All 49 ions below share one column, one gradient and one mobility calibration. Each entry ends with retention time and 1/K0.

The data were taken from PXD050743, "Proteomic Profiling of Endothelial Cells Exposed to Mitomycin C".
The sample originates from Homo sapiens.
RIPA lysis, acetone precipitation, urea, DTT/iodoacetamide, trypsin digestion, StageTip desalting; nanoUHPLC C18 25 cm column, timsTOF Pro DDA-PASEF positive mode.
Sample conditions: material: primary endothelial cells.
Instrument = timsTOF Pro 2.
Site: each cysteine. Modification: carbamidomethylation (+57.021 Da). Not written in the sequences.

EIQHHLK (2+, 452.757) RT 5.4 min; 1/K0 = 0.809
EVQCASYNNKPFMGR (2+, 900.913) RT 15.9 min; 1/K0 = 1.102
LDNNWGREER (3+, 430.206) RT 10.3 min; 1/K0 = 0.724
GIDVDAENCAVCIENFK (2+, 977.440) RT 39.5 min; 1/K0 = 1.124
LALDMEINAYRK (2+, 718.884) RT 33.0 min; 1/K0 = 1.035
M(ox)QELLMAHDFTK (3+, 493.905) RT 27.1 min; 1/K0 = 0.795
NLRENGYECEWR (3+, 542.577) RT 15.8 min; 1/K0 = 0.792
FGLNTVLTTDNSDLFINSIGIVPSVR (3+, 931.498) RT 62.1 min; 1/K0 = 1.134
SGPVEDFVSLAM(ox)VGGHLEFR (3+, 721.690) RT 57.9 min; 1/K0 = 0.999
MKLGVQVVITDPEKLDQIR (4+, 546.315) RT 44.1 min; 1/K0 = 0.869
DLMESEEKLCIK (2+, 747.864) RT 28.1 min; 1/K0 = 1.038
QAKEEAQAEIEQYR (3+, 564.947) RT 13.9 min; 1/K0 = 0.834
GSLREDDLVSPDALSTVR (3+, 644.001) RT 34.3 min; 1/K0 = 0.930
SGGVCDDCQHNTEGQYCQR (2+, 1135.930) RT 7.7 min; 1/K0 = 1.150
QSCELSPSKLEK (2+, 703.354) RT 13.0 min; 1/K0 = 0.980
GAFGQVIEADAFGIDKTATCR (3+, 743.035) RT 45.8 min; 1/K0 = 1.014
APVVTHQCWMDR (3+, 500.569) RT 18.1 min; 1/K0 = 0.790
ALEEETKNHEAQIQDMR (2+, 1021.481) RT 13.8 min; 1/K0 = 1.168
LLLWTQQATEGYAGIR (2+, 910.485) RT 49.8 min; 1/K0 = 1.111
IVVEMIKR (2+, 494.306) RT 20.0 min; 1/K0 = 0.829
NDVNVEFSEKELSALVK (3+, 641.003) RT 46.4 min; 1/K0 = 0.883
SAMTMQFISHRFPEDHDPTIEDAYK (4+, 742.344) RT 36.9 min; 1/K0 = 0.937
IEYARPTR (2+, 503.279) RT 8.1 min; 1/K0 = 0.835
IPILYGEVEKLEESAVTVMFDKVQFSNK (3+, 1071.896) RT 62.7 min; 1/K0 = 1.258
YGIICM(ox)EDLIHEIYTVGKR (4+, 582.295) RT 50.5 min; 1/K0 = 0.827
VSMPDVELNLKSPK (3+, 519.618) RT 35.2 min; 1/K0 = 0.842
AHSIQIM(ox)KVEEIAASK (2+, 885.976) RT 21.6 min; 1/K0 = 1.127
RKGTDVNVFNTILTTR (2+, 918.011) RT 37.7 min; 1/K0 = 1.131
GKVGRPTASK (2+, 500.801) RT 2.7 min; 1/K0 = 0.815
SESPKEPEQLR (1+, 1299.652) RT 8.8 min; 1/K0 = 1.547
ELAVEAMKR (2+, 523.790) RT 14.2 min; 1/K0 = 0.870
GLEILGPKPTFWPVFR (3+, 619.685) RT 59.2 min; 1/K0 = 0.844
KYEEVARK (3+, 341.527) RT 5.5 min; 1/K0 = 0.664
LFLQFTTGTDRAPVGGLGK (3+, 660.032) RT 45.8 min; 1/K0 = 0.858
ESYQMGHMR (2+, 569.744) RT 9.3 min; 1/K0 = 0.882
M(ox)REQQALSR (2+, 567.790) RT 6.1 min; 1/K0 = 0.894
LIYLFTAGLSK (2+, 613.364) RT 52.6 min; 1/K0 = 0.933
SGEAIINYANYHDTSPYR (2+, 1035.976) RT 27.1 min; 1/K0 = 1.192
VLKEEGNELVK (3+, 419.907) RT 12.4 min; 1/K0 = 0.714
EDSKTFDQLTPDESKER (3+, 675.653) RT 15.2 min; 1/K0 = 0.884
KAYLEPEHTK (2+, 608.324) RT 7.3 min; 1/K0 = 0.914
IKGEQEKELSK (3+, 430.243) RT 6.1 min; 1/K0 = 0.743
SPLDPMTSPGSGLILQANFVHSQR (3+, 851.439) RT 51.5 min; 1/K0 = 1.102
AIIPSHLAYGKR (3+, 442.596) RT 18.2 min; 1/K0 = 0.741
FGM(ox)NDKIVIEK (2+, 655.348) RT 17.4 min; 1/K0 = 0.961
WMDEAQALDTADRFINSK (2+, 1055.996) RT 49.8 min; 1/K0 = 1.258
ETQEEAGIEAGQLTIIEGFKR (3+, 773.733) RT 46.4 min; 1/K0 = 1.025
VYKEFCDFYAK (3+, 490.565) RT 25.2 min; 1/K0 = 0.814
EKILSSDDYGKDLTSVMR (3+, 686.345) RT 32.5 min; 1/K0 = 0.933